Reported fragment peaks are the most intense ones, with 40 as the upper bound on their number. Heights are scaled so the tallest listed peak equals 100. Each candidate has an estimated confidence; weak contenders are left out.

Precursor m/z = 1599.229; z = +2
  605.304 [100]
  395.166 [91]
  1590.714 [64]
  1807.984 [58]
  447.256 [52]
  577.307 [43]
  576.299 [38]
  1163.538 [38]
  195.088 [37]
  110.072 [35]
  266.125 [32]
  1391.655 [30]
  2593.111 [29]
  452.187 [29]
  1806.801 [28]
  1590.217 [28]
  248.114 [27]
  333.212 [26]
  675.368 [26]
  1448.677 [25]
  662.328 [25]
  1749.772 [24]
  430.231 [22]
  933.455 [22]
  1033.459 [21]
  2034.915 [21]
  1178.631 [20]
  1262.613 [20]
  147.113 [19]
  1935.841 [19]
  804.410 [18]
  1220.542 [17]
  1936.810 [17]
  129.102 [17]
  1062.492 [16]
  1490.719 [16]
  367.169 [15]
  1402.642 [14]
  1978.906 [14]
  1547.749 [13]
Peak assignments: 605.30 (b6); 395.17 (b4); 1590.71 (parent-NH3²⁺); 447.26 (y4); 577.31 (a6); 576.30 (y5); 1163.54 (y10); 195.09 (b2); 110.07 (H immonium); 266.13 (b3); 1391.66 (y12); 1806.80 (b16); 1590.22 (parent-H2O²⁺); 248.11 (b3-H2O); 333.21 (y3); 675.37 (y6); 430.23 (y4-NH3); 933.46 (y8); 1033.46 (b10); 2034.92 (b18); 1262.61 (y11); 147.11 (y1); 1935.84 (b17); 804.41 (y7); 129.10 (y1-H2O); 1062.49 (y9); 1490.72 (y13)
Top hit: HGAEPLPSEDE[Carbamidomethyl]NC[Carbamidomethyl]TLVEVTEEEVENSVK 45% or HGAEPLPSEDENC[Carbamidomethyl]TLVE[Carbamidomethyl]VTEEEVENSVK 25%
The doubt is over which residue is modified.

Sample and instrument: Species of origin: Homo sapiens. Experimental condition: strain: HEK293T; material: cells; genotype: overexpression of Flag-CaMKK2; treatment: pull-down with bait Flag-CaMKK2; extract: anti-Flag immunoprecipitate. Enzymatic digestion was performed using trypsin. Instrument and fragmentation method: Q Exactive, HCD.